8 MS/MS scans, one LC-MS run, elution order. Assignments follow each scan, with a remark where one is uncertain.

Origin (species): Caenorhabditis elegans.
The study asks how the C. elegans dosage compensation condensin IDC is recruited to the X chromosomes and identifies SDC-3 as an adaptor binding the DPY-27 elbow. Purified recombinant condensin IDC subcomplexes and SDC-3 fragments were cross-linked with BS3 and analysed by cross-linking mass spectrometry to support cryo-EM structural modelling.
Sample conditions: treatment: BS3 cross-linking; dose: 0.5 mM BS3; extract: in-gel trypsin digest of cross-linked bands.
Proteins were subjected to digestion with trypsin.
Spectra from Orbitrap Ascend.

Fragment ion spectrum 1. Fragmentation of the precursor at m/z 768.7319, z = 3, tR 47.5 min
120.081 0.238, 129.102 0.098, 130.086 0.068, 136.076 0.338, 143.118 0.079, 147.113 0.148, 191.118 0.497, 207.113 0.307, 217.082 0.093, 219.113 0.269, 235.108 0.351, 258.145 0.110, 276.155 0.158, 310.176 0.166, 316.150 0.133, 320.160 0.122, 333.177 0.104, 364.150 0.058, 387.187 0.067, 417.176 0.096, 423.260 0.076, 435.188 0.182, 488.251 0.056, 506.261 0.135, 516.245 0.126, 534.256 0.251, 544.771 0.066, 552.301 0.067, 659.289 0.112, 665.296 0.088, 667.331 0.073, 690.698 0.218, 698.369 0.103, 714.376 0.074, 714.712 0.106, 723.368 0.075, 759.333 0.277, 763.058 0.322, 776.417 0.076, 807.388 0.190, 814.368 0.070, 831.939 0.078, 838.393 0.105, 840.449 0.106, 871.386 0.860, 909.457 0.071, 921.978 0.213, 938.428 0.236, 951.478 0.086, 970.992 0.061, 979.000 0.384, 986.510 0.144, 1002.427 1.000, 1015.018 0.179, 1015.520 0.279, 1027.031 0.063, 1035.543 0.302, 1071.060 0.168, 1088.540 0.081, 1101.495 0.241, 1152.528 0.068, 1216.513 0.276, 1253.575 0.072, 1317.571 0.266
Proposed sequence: YALNYQRPPLHIDK[Carbamidomethyl]FDEK
How sure: about even
Other contenders: YALNYQRPPLHIDKFD[Carbamidomethyl]EK (less likely)
Too few site-determining ions to place the modification firmly.
Peaks accounted for for the leading candidate: 120.081 Imm-F, 129.102 y1-18, 130.086 y1-17, 136.076 Imm-Y, 147.113 y1, 207.113 a2, 235.108 b2, 258.145 y2-18, 276.155 y2, 544.771 y8^2, 690.698 y16^3, 698.369 y11^2, 714.376 y17^3, 714.712 y17^3 M+1, 723.368 y5, 763.058 prec-17^3, 776.417 y12^2, 831.939 y13-17^2, 838.393 y6, 840.449 y13^2, 909.457 b7, 921.978 y14^2, 951.478 y7, 979.000 y15^2, 1015.018 b16^2, 1015.520 b16^2 M+1, 1027.031 y16-17^2, 1035.543 y16^2, 1071.060 y17^2, 1088.540 y8

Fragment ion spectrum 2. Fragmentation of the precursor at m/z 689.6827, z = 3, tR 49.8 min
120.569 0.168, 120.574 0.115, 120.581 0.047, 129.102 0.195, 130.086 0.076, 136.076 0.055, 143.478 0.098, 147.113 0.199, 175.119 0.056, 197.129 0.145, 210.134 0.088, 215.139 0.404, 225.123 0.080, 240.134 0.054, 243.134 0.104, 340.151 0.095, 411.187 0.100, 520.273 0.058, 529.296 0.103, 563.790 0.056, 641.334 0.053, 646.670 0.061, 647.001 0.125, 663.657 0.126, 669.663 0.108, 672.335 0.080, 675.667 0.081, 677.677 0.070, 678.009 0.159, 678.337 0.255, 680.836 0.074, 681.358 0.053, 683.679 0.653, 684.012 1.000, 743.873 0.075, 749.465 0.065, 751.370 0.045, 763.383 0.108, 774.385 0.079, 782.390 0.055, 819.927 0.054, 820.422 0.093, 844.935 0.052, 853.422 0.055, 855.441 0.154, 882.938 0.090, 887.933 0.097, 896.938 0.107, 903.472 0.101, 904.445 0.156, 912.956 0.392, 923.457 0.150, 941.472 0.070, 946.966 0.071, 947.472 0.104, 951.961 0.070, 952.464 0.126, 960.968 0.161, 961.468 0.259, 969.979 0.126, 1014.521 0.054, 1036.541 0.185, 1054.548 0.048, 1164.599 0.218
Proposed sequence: ELDALNRELQLTEASSQK and a sodium ion in place of a proton (+21.982 Da), position not fixed by the fragments
How sure: highly likely
Organism: Caenorhabditis elegans
Peaks accounted for: 129.102 y1-18, 130.086 y1-17, 147.113 y1, 215.139 a2, 225.123 y4^2, 243.134 b2, 340.151 b3-18, 411.187 b4-18, 520.273 y5, 563.790 y10^2, 646.670 y17^3, 647.001 y17^3 M+1, 683.679 prec-18^3, 684.012 prec-17^3, 763.383 y13^2, 774.385 b13^2, 819.927 y14^2, 820.422 y14^2 M+1, 853.422 b15^2, 855.441 y15^2, 887.933 b16-18^2, 896.938 b16^2, 904.445 y16-17^2, 912.956 y16^2, 923.457 b8-18, 941.472 b8, 951.961 b17-18^2, 952.464 b17-18^2 M+1, 960.968 b17^2, 961.468 b17^2 M+1, 1036.541 b9-18, 1054.548 b9, 1164.599 b10-18

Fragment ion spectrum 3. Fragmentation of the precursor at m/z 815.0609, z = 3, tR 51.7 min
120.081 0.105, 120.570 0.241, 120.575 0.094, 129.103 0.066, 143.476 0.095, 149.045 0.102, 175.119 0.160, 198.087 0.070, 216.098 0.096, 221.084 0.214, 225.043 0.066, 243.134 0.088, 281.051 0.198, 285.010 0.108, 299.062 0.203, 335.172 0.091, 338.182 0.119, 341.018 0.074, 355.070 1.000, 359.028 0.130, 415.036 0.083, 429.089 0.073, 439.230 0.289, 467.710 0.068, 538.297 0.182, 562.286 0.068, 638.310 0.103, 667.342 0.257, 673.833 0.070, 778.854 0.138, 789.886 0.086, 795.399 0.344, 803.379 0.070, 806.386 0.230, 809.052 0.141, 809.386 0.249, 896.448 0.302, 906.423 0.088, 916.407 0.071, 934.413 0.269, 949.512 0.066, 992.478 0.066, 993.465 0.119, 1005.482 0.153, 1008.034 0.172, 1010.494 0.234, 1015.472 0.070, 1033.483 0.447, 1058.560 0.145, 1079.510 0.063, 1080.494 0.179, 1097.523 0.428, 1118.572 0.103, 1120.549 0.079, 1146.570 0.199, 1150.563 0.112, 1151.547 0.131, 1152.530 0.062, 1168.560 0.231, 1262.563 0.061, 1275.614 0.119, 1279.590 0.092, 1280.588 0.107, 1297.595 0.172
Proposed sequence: [Formyl]-KYELDQEVIEASNTQEVTYR
How sure: about even
Other contenders: K[Formyl]YELDQEVIEASNTQEVTYR (less likely)
Too few site-determining ions to place the modification firmly.
Peaks accounted for for the leading candidate: 129.103 a1, 175.119 y1, 216.098 b3-18^2, 243.134 internal EL, 338.182 y2, 439.230 y3, 467.710 b7^2, 538.297 y4, 562.286 b4, 638.310 b10^2, 667.342 y5, 673.833 b11^2, 795.399 y6, 809.052 prec-18^3, 809.386 prec-17^3, 896.448 y7, 906.423 a7, 916.407 b7-18, 934.413 b7, 992.478 y8-18, 993.465 y8-17, 1010.494 y8, 1015.472 b8-18, 1033.483 b8, 1079.510 y9-18, 1080.494 y9-17, 1097.523 y9, 1118.572 a9, 1146.570 b9, 1150.563 y10-18, 1151.547 y10-17, 1168.560 y10, 1275.614 b10, 1279.590 y11-18, 1280.588 y11-17, 1297.595 y11

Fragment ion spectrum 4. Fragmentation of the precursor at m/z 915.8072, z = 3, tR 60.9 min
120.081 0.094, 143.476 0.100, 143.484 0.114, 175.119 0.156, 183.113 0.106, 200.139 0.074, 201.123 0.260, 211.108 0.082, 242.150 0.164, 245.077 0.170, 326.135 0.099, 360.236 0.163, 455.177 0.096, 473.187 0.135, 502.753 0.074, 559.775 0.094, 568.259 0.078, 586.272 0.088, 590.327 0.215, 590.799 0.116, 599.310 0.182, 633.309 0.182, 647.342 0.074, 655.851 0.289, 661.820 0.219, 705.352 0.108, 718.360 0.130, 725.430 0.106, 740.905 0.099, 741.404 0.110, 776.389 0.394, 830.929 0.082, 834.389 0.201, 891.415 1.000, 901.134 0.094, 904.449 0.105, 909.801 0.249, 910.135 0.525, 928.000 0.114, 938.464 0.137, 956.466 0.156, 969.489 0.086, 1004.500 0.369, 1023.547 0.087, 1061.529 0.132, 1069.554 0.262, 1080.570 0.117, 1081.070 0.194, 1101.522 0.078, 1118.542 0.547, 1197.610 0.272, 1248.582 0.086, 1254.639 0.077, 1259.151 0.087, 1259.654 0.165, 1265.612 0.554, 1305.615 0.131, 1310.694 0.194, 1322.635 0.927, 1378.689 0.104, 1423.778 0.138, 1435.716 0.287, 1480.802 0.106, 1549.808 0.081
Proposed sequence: EVDEINKQLQLLGFNIDADTEK[Carbamidomethyl]R
How sure: more likely than not
Peaks accounted for: 120.081 Imm-F, 175.119 y1, 201.123 a2, 211.108 b2-18, 242.150 internal QL, 245.077 internal DE, 326.135 b3-18, 360.236 y2, 455.177 b4-18, 473.187 b4, 502.753 y8^2, 559.775 y9^2, 568.259 b5-18, 586.272 b5, 590.327 y4, 590.799 b10-17^2, 599.310 b10^2, 633.309 y10^2, 647.342 b11-17^2, 655.851 b11^2, 661.820 y11^2, 705.352 y5, 718.360 y12^2, 740.905 b13^2, 741.404 b13^2 M+1, 776.389 y6, 891.415 y7, 909.801 prec-18^3, 910.135 prec-17^3, 928.000 b16^2, 938.464 b8-18, 956.466 b8, 1004.500 y8, 1023.547 y17^2, 1069.554 b9, 1080.570 y18^2, 1081.070 y18^2 M+1, 1101.522 y9-17, 1118.542 y9, 1197.610 b10, 1248.582 y10-17, 1259.151 y21^2, 1259.654 y21^2 M+1, 1265.612 y10, 1305.615 y11-17, 1310.694 b11, 1322.635 y11, 1423.778 b12, 1435.716 y12, 1480.802 b13

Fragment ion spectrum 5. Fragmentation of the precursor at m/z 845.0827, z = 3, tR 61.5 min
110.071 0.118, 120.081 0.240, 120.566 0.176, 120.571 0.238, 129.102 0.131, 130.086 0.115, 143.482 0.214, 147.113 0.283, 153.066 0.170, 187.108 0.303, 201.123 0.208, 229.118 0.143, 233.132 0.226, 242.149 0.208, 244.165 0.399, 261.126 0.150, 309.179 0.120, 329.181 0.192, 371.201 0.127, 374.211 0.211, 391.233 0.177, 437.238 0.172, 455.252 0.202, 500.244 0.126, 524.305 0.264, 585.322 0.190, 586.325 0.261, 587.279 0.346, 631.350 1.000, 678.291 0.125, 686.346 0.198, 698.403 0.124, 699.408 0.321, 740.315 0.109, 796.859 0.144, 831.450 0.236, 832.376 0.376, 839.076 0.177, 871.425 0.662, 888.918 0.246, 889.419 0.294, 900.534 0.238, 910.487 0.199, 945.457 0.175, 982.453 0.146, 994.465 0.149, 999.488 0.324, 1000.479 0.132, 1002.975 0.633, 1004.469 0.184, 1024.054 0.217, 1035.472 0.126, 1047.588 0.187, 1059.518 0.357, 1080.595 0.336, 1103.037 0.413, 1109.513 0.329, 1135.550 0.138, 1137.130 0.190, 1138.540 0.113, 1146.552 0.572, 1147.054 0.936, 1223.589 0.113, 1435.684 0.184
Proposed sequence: AGLSSIDLLALDEDVQGQVSESHK with a sodium ion in place of a proton (+21.982 Da); the site is not settled
How sure: highly likely
Organism: Caenorhabditis elegans
Peaks accounted for: 110.071 Imm-H, 129.102 y1-18, 130.086 y1-17, 147.113 y1, 242.149 b3, 329.181 b4, 371.201 y3, 500.244 y4, 587.279 y5, 686.346 y6, 740.315 y13^2, 796.859 y14^2, 832.376 y15^2, 839.076 prec-18^3, 871.425 y8, 888.918 y16^2, 889.419 y16^2 M+1, 945.457 y17^2, 982.453 y9-17, 994.465 y18-17^2, 999.488 y9, 1002.975 y18^2, 1059.518 y19^2, 1103.037 y20^2, 1146.552 y21^2, 1147.054 y21^2 M+1, 1435.684 b14

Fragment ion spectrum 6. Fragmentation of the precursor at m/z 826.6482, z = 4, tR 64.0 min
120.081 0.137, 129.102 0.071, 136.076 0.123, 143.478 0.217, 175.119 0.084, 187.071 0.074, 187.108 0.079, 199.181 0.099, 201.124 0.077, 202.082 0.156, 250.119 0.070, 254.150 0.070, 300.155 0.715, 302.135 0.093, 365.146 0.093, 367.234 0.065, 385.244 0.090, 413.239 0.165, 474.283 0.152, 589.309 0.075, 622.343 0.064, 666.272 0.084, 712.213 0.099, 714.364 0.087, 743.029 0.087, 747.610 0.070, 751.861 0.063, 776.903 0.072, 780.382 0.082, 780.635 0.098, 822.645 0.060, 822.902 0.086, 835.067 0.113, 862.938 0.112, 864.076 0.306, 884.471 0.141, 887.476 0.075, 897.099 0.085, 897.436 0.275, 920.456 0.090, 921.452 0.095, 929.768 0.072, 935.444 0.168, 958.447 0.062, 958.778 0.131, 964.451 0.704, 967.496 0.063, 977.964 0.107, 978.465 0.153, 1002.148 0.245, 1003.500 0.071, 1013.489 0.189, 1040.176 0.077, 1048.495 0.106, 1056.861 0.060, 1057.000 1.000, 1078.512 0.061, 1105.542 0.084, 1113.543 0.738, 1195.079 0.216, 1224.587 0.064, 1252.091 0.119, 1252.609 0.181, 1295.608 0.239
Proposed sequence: ADLLSDVSNYISADDTAH[Carbamidomethyl]DLKDANIDWLR
How sure: about even
Other contenders: ADLLSDVSNYISADDTAHD[Carbamidomethyl]LKDANIDWLR (less likely); ADLLSDVSNYISADDTAHDLK[Carbamidomethyl]DANIDWLR (less likely)
Too few site-determining ions to place the modification firmly.
Peaks accounted for for the leading candidate: 136.076 Imm-Y, 175.119 y1, 187.071 b2, 187.108 internal VS, 201.124 internal LS, 202.082 internal SN, 300.155 b3, 302.135 internal SDV, 365.146 internal SNY, 385.244 a4, 413.239 b4, 474.283 y3, 589.309 y4, 622.343 y10^2, 714.364 b7, 751.861 y26^4, 776.903 y12^2, 835.067 y21^3, 862.938 y14^2, 864.076 y22^3, 887.476 y7, 897.099 y23^3, 897.436 b9-18, 920.456 y15^2, 935.444 y24^3, 964.451 y25^3, 977.964 y16^2, 978.465 y16^2 M+1, 1002.148 y26^3, 1013.489 y17^2, 1048.495 y18-17^2, 1057.000 y18^2, 1078.512 b10, 1113.543 y19^2, 1195.079 y20^2, 1252.091 y21^2, 1295.608 y22^2

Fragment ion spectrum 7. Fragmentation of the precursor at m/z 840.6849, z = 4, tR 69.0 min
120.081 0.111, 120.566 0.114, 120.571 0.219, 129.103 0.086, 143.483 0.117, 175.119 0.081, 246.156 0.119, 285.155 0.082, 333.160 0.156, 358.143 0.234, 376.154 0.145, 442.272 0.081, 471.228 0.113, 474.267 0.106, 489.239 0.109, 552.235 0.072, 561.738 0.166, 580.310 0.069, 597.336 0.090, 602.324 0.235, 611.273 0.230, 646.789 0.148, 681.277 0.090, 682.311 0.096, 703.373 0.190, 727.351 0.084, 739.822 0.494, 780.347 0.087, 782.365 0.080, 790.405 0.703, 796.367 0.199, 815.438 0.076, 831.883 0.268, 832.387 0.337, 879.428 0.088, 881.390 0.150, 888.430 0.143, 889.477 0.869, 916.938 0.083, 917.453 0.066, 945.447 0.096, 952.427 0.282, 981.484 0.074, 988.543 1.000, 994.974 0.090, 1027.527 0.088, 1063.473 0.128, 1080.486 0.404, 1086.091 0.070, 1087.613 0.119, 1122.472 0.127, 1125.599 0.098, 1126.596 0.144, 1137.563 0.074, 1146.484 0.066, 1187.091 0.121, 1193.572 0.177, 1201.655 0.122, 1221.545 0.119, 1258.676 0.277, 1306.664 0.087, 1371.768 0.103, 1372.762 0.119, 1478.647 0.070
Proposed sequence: M[Oxidation]K[Carbamidomethyl]PGC[Carbamidomethyl]EQFAVAADIALGGVLGNVVVSTQDIAR
How sure: more likely than not
Peaks accounted for: 120.081 Imm-F, 175.119 y1, 246.156 y2, 285.155 internal LGN, 333.160 b2, 474.267 y4, 561.738 b9^2, 602.324 y5, 611.273 b10^2, 646.789 b11^2, 682.311 b12^2, 703.373 y6, 739.822 b13^2, 790.405 y7, 796.367 b14^2, 831.883 b15^2, 832.387 b15^2 M+1, 879.428 b16-18^2, 888.430 b16^2, 889.477 y8, 916.938 b17^2, 945.447 b18^2, 988.543 y9, 994.974 b19^2, 1087.613 y10, 1122.472 b9, 1201.655 y11, 1221.545 b10, 1258.676 y12, 1371.768 y13, 1372.762 y13 M+1, 1478.647 b13

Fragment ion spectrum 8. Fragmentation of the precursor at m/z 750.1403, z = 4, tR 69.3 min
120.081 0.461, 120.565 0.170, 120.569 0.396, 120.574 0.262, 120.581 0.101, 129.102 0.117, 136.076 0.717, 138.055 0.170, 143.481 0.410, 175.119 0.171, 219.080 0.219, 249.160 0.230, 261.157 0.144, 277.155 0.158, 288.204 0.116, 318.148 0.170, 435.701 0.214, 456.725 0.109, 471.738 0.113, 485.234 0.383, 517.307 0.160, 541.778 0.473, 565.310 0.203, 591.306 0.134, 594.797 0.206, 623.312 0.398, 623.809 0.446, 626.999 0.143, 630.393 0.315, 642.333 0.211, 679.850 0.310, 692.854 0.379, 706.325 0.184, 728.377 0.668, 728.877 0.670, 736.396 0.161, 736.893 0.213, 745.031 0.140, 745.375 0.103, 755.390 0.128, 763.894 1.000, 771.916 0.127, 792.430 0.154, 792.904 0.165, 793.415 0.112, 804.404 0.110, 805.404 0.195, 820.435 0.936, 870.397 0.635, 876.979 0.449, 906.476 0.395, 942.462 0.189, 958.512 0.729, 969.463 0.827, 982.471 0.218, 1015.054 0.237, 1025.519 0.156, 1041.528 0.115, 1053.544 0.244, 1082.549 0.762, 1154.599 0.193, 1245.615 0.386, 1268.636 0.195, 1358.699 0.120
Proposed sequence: D[Carbamidomethyl]RPSVEEVIYLLAATELVHVDSDKNK
How sure: less likely
Other contenders: DRPSVE[Carbamidomethyl]EVIYLLAATELVHVDSDKNK (less likely); DRPSVEE[Carbamidomethyl]VIYLLAATELVHVDSDKNK (less likely)
Too few site-determining ions to place the modification firmly.
Peaks accounted for for the leading candidate: 129.102 y1-18, 136.076 Imm-Y, 249.160 internal IY-28, 261.157 y2, 277.155 internal IY, 435.701 b7^2, 471.738 y8^2, 485.234 b8^2, 541.778 b9^2, 591.306 y5, 623.312 b10^2, 623.809 b10^2 M+1, 642.333 y11^2, 679.850 b11^2, 692.854 y12^2, 728.377 y13^2, 728.877 y13^2 M+1, 736.396 b12^2, 736.893 b12^2 M+1, 755.390 y14-17^2, 763.894 y14^2, 771.916 b13^2, 805.404 y7, 820.435 y15^2, 870.397 b7, 876.979 y16^2, 942.462 y8, 958.512 y17^2, 969.463 b8, 1015.054 y18^2, 1041.528 y9, 1082.549 b9, 1245.615 b10, 1358.699 b11